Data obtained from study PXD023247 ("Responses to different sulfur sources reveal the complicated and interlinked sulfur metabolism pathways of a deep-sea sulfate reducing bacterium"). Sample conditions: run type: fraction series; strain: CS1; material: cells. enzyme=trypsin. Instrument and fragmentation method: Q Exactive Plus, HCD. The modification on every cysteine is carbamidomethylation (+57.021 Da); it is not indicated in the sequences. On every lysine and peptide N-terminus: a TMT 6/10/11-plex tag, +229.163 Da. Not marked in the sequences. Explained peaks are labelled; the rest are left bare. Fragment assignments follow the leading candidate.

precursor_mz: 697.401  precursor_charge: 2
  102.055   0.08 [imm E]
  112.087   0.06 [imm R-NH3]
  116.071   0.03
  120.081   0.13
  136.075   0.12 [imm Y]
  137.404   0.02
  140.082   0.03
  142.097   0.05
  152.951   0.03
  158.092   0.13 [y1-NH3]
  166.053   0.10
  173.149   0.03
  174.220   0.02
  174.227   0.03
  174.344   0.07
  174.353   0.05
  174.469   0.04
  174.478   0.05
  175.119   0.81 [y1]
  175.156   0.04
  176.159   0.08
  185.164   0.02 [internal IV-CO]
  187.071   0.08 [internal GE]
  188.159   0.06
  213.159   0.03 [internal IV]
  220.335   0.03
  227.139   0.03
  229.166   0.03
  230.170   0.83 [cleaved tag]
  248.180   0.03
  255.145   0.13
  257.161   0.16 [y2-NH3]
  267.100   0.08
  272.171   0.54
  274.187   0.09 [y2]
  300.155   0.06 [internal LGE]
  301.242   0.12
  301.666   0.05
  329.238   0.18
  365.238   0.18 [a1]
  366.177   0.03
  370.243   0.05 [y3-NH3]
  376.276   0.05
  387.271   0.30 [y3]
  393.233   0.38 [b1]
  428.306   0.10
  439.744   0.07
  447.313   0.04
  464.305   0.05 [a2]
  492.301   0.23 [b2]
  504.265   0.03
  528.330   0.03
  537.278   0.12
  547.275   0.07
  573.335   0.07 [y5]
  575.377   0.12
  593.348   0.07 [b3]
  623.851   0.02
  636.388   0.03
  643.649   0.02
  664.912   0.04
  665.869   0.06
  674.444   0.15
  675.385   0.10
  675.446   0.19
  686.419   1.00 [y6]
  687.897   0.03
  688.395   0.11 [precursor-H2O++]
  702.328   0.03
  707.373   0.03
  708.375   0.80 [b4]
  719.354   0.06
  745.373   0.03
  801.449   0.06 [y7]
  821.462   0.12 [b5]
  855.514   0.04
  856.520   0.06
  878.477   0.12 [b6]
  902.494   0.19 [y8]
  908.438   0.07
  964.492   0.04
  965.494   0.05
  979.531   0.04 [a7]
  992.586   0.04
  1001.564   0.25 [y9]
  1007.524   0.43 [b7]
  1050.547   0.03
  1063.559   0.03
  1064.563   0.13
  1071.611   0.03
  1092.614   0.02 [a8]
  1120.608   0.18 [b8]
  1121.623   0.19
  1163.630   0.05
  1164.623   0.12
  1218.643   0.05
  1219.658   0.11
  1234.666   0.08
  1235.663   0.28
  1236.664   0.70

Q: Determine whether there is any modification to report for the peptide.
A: No modifications to list.

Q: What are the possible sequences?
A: YVTDLGEIVR
Confidence: 0.99
Probably co-isolated: VVFVPGYEPR (2+, m/z 696.40): y2 272.171, b2 428.306, b3 575.377, b4 674.444, y8 964.492, y9 1063.559